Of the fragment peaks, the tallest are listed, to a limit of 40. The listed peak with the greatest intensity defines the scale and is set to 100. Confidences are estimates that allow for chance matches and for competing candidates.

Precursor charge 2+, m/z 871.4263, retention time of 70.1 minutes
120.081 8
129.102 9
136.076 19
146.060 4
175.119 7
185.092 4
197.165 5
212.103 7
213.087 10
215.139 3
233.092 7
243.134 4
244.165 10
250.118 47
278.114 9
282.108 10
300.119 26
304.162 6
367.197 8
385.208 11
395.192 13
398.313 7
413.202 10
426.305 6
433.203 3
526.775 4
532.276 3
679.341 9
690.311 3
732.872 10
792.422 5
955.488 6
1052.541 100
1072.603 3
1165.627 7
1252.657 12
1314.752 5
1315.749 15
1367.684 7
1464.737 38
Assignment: NYPDSLPYLFVEER (prob. 99%)
PTMs: none; Elemental formula: C81H116N18O25; Theoretical neutral mass: 1740.8359 Da; Precursor error: +1.2 ppm; Explained intensity: 76%; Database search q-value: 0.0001; Source protein: Myosin-IB (PSYICH_LOCUS792, A0A9P0CFX6); Position in protein: 846-859; Neutral mass: 1740.838 Da
Fragment matches:
120.081 8 Imm-F
129.102 9 ?
136.076 19 Imm-Y
146.060 4 ?
175.119 7 y1
185.092 4 int. PD-CO
197.165 5 ?
212.103 7 ?
213.087 10 int. PD
215.139 3 ?
233.092 7 ?
243.134 4 ?
244.165 10 ?
250.118 47 a2
278.114 9 b2
282.108 10 int. PDS-H2O
300.119 26 int. PDS
304.162 6 y2
367.197 8 ?
385.208 11 ?
395.192 13 ?
398.313 7 ?
413.202 10 int. PDSL
426.305 6 ?
433.203 3 y3
526.775 4 y8²⁺
532.276 3 y4
679.341 9 y5
690.311 3 b6
732.872 10 y12²⁺
792.422 5 y6
955.488 6 y7
1052.541 100 y8
1072.603 3 ?
1165.627 7 y9
1252.657 12 y10
1314.752 5 ?
1315.749 15 ?
1367.684 7 y11
1464.737 38 y12

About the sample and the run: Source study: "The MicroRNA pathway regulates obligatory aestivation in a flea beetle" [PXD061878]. Sample species: Psylliodes chrysocephalus. Sample conditions: material: whole body, adult females (pool of 4). The peptides result from digestion with trypsin. Acquisition: HCD on Q Exactive.